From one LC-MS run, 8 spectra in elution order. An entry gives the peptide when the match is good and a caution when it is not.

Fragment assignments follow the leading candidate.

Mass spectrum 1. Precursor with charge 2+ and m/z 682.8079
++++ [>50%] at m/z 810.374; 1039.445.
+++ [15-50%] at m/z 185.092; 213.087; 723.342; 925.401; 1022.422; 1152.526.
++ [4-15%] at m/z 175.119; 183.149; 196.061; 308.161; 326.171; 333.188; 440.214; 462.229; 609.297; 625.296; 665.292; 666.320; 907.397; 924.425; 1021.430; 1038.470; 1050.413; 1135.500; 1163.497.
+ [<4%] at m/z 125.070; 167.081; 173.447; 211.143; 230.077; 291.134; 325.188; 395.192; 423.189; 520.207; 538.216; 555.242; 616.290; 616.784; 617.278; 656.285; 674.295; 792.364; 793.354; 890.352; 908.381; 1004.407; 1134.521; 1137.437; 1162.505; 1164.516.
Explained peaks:
175.119 → y1
333.188 → y3
462.229 → y4
609.297 → y5
666.320 → y6
723.342 → y7
810.374 → y8
925.401 → y9
1039.445 → y10
1152.526 → y11
625.296 → y12^2
213.087 → b2
326.171 → b3
440.214 → b4
555.242 → b5
792.364 → y8-H2O
793.354 → y8-NH3
907.397 → y9-H2O
908.381 → y9-NH3
1021.430 → y10-H2O
1022.422 → y10-NH3
1134.521 → y11-H2O
1135.500 → y11-NH3
616.290 → y12-H2O^2
616.784 → y12-NH3^2
308.161 → b3-H2O
423.189 → b4-NH3
538.216 → b5-NH3
185.092 → a2
674.295 → precursor-NH3^2
183.149 → int. PL-CO
211.143 → int. PL
230.077 → int. NN[Deamidated]
325.188 → int. PLN
Matches: {"DPLNN[Deamidated]SGGFESAR": 0.99}
Theoretical neutral mass: 1363.6004 Da | Source protein: Sestrin-2 (SESN2, P58004) | Taxon: Homo sapiens | Neutral mass: 1363.601 Da | Order taken from the database: S11-A12

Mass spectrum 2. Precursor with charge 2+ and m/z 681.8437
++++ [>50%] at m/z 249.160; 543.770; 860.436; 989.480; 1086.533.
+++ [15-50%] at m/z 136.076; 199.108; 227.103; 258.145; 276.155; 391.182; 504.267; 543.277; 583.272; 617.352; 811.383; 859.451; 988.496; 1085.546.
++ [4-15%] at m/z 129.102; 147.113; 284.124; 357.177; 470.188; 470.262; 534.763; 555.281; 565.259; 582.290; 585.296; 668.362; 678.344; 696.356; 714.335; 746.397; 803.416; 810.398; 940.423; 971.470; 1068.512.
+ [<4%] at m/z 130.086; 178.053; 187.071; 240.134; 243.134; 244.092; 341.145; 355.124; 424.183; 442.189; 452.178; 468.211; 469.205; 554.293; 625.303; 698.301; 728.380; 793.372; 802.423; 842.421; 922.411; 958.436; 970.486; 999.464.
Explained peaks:
147.113 → y1
276.155 → y2
391.182 → y3
504.267 → y4
617.352 → y5
746.397 → y6
803.416 → y7
860.436 → y8
989.480 → y9
1086.533 → y10
543.770 → y10^2
625.303 → y11^2
129.102 → y1-H2O
130.086 → y1-NH3
258.145 → y2-H2O
728.380 → y6-H2O
842.421 → y8-H2O
971.470 → y9-H2O
534.763 → y10-H2O^2
249.160 → a2
187.071 → int. EG
199.108 → int. PE-CO
227.103 → int. PE
243.134 → int. Q[Deamidated]L
244.092 → int. EGG
284.124 → int. PEG
341.145 → int. PEGG
357.177 → int. GGQ[Deamidated]L
470.188 → int. PEGGQ[Deamidated]
583.272 → int. PEGGQ[Deamidated]L
136.076 → Imm-Y
Matches: {"LYPEGGQ[Deamidated]LLDEK": 0.99}
Theoretical neutral mass: 1361.6715 Da | Source protein: Sestrin-2 (SESN2, P58004) | Taxon: Homo sapiens | Neutral mass: 1361.673 Da | Order taken from the database: none

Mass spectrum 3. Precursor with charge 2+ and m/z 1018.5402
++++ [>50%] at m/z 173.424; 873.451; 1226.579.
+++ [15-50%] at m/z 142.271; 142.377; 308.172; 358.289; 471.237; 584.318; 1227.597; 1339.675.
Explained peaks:
873.451 → y8
1226.579 → y11
1339.675 → y12
308.172 → b2
471.237 → b3
584.318 → b4
Matches: {"LH[Carbamidomethyl]YLLLHTDGPLASSWR": 0.20, "[Carbamidomethyl]-LHYLLLHTDGPLASSWR": 0.20}
Same sequence; the site is what is uncertain.
Neutral mass: 2035.066 Da

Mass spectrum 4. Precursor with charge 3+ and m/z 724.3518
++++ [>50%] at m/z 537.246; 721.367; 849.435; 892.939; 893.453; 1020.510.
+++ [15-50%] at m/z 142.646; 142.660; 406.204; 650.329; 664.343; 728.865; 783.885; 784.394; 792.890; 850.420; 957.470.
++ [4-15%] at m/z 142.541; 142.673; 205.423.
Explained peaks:
406.204 → y4
537.246 → y5
650.329 → y6
721.367 → y7
850.420 → y8
1020.510 → y10
664.343 → y12^2
792.890 → y14^2
849.435 → y15^2
892.939 → y16^2
957.470 → y17^2
783.885 → y14-H2O^2
Matches: {"EGAESLEQH[Carbamidomethyl]LGLEALMSSGR": 0.70}
Neutral mass: 2170.034 Da

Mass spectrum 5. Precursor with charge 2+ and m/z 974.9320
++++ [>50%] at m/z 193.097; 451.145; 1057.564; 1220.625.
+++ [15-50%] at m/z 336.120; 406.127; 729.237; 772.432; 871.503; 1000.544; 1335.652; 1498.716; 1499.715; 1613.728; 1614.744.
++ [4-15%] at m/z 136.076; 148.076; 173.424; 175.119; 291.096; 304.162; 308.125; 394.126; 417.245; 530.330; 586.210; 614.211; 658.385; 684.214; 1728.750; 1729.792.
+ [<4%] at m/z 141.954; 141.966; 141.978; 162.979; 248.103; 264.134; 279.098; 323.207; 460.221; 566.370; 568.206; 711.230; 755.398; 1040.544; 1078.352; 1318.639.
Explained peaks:
175.119 → y1
304.162 → y2
417.245 → y3
530.330 → y4
658.385 → y5
772.432 → y6
871.503 → y7
1000.544 → y8
1057.564 → y9
1220.625 → y10
1335.652 → y11
1498.716 → y12
1613.728 → y13
336.120 → b2
451.145 → b3
614.211 → b4
729.237 → b5
1078.352 → b8
755.398 → y6-NH3
1040.544 → y9-NH3
1318.639 → y11-NH3
711.230 → b5-H2O
193.097 → a1
308.125 → a2
586.210 → a4
279.098 → int. DY
394.126 → int. DDY
136.076 → Imm-Y
1499.715 → y12+i
1614.744 → y13+i
Matches: {"[Carbamidomethyl]-YDDYDYGEVNQLLER": 0.70}
Neutral mass: 1947.849 Da

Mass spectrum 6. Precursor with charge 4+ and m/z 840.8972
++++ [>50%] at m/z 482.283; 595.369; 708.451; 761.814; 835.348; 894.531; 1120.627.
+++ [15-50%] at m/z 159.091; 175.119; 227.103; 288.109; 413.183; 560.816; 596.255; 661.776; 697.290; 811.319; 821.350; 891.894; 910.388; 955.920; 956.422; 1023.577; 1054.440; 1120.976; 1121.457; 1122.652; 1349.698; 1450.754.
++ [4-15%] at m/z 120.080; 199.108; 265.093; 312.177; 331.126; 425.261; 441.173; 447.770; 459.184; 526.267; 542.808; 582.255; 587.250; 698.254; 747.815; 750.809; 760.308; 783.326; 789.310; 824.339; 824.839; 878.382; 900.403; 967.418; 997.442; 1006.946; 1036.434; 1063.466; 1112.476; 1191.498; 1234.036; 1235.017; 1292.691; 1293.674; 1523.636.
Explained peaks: no ion series assigned
Matches: unassigned
Neutral mass: 3359.560 Da

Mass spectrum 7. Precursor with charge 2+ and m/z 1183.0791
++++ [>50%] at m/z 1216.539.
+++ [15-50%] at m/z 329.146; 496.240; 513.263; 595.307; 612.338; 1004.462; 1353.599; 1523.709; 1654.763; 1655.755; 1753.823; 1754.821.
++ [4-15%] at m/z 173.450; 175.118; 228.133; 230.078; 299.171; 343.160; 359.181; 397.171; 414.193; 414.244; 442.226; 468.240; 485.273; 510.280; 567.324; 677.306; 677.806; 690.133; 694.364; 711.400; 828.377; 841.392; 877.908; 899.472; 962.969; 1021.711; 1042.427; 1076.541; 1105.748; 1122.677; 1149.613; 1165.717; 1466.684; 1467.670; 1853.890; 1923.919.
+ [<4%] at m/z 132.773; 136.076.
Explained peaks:
175.118 → y1
1216.539 → y9
1353.599 → y10
677.306 → y10^2
1466.684 → y11
1523.709 → y12
1654.763 → y13
1753.823 → y14
1923.919 → y16
329.146 → b3
442.226 → b4
513.263 → b5
612.338 → b6
711.400 → b7
899.472 → b9
1149.613 → b11
359.181 → y2-H2O
841.392 → y6-H2O
1004.462 → y7-H2O
496.240 → b5-NH3
595.307 → b6-NH3
694.364 → b7-NH3
485.273 → a5
228.133 → int. NL
230.078 → int. DN
299.171 → int. NLA
343.160 → int. DNL
136.076 → Imm-Y
677.806 → y10^2+i
1655.755 → y13+i
1754.821 → y14+i
Matches: {"VDNLAVVMGLHPD[Dehydrated]YFTSFW[Oxidation]R": 0.35, "VDNLAVVMGLHP[Oxidation]D[Dehydrated]YFTSFWR": 0.05}
Same sequence; the site is what is uncertain.
Neutral mass: 2364.144 Da

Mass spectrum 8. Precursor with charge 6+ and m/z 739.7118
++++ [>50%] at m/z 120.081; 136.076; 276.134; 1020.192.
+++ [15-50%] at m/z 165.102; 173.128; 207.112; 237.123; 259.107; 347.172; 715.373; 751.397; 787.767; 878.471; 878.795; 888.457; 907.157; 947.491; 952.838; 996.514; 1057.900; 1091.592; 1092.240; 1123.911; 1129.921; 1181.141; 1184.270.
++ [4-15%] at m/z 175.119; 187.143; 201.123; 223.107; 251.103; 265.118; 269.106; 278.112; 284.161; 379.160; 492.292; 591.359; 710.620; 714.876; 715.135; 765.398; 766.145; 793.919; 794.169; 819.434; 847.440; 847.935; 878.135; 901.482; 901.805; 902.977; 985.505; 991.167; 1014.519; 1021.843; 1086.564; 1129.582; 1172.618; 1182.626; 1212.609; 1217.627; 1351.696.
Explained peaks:
175.119 → y1
492.292 → y4
591.359 → y5
751.397 → y6
888.457 → y7
902.977 → y14^2
1181.141 → y19^2
787.767 → y19^3
878.135 → y22^3
907.157 → y23^3
952.838 → y24^3
996.514 → y25^3
1020.192 → y26^3
1057.900 → y27^3
1129.582 → y29^3
1217.627 → y31^3
276.134 → b2
347.172 → b3
1172.618 → y19-NH3^2
1351.696 → y23-NH3^2
259.107 → b2-NH3
173.128 → int. SL-CO
201.123 → int. SL
223.107 → int. YS-CO
237.123 → int. TY-CO
251.103 → int. YS
265.118 → int. TY
269.106 → int. MH
278.112 → int. YN
379.160 → int. TYN
120.081 → Imm-F
136.076 → Imm-Y
878.471 → y22^3+i
1129.921 → y29^3+i
Matches: {"FQAAYSLTYNTIAMHSGVDTSVLRRAIWNYIHC[Carbamidomethyl]VFGIR isolated at M+2": 0.85}
Theoretical neutral mass: 4430.2205 Da | Source protein: Sestrin-2 (SESN2, P58004) | Taxon: Homo sapiens | Neutral mass: 4432.227 Da (M+2 peak) | Order taken from the database: F1-Q2, A4-L7, T8-Y9, N10-T11, G17-D19, T20-R24, R25-I31, F35-I37

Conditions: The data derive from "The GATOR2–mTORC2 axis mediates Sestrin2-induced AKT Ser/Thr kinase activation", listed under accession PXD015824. The sample was taken from Homo sapiens. HepG2 lysates (CHAPS buffer) Flag-bead pull-down, on-bead reduction, alkylation, trypsin digestion, C18 desalting; nano-LC on 50 cm PepMap C18, 180 min gradient; Orbitrap Fusion, data-dependent CID MS/MS, top speed. Recorded for this sample: strain: HepG2; material: cell lysate; extract: anti-Flag pull-down; time: 24 h after adenovirus. Proteins were digested with trypsin. Instrument: Orbitrap Fusion (fragmentation by HCD).